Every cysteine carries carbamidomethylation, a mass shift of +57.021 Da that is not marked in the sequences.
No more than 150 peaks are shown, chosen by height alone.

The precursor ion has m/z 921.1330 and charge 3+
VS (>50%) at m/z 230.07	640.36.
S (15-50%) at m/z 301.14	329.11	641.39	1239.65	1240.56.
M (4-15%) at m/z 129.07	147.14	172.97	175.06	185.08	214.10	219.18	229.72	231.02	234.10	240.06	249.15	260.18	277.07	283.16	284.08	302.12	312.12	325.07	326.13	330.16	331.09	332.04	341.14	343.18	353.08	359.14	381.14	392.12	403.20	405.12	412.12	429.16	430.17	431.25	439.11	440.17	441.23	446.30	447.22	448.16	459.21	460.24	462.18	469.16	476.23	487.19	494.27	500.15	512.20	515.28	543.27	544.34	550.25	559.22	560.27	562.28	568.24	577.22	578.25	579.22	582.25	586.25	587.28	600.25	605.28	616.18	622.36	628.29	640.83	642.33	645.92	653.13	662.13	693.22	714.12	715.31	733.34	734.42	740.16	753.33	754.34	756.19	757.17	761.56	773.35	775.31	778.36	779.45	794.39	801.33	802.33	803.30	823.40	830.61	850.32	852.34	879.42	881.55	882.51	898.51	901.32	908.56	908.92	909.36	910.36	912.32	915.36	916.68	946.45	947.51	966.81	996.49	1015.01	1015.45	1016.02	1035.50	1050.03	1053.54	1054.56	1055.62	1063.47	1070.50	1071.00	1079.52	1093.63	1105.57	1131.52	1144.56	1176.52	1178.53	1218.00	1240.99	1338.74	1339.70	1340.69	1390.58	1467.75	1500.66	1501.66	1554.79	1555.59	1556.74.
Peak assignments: 129.07 y1-H2O, 147.14 y1, 172.97 b2, 230.07 b3, 260.18 y2, 301.14 a4, 329.11 b4, 359.14 y3, 446.30 y4, 476.23 b5, 543.27 y5, 605.28 b6, 622.36 y6-H2O, 640.36 y6, 733.34 b7, 778.36 y14++, 881.55 y8, 946.45 b10, 1015.45 y19++, 1053.54 y10, 1070.50 y20-NH3++ or y20-H2O++, 1239.65 y11, 1338.74 y12, 1339.70 y12 isotope, 1467.75 y13, 1554.79 y14, 1555.59 y14 isotope
Top hit: DGGVFEQGGVNFSEVWGDKLPPSVLK (firm)
PTMs: none
Molecular formula: C126H189N31O39
Calculated mass: 2760.3759 Da
Explained intensity: 32%
Bond coverage: 19 of 25
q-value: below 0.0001
Source protein: Oxygen-dependent coproporphyrinogen-III oxidase (hemF, Q116P7)
Taxon: Trichodesmium erythraeum
Order taken from the database: D1-G2, G8-V10, N11-F12, G17-D18, K19-L20

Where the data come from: The sample comes from Trichodesmium erythraeum IMS101. Recorded for this sample: strain: IMS101. Protease for the digest: trypsin. Instrument of acquisition: Orbitrap Fusion. Fragments were measured at unit resolution, so match them within 0.5 m/z.